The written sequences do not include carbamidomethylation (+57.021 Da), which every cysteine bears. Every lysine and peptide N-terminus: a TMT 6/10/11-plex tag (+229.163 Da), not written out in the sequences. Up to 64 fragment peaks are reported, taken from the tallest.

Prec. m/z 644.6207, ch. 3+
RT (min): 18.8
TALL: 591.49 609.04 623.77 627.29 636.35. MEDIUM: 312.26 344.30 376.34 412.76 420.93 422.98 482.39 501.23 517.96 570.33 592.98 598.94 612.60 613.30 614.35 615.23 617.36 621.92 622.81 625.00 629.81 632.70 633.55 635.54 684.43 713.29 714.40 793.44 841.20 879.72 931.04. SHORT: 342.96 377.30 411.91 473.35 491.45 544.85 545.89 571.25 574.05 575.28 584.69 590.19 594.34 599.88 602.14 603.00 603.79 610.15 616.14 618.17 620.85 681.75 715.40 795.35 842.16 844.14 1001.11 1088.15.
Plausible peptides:
1) NPENCSCQACGLHR [99%]
Elemental formula: C72[13C]4H123N26[15N]O26S3
Calculated monoisotopic mass: 1930.8399 Da
Mass error: +0.2 ppm
Backbone bonds with an ion: 9 of 13
Measured neutral mass: 1930.840 Da
What each peak is:
312.26 y2
482.39 y4
713.29 y6
501.23 y8++
544.85 y9++
681.75 y11++
344.30 b1
570.33 b3
684.43 b4
879.72 b13++
571.25 b3 13C

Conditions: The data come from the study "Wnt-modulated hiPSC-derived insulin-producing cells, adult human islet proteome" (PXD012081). The biological material was derived from Homo sapiens. The proteins were cleaved with trypsin. The instrument was Orbitrap Fusion, and the fragmentation method was CID. Expect fragment mass errors of up to 0.5 m/z.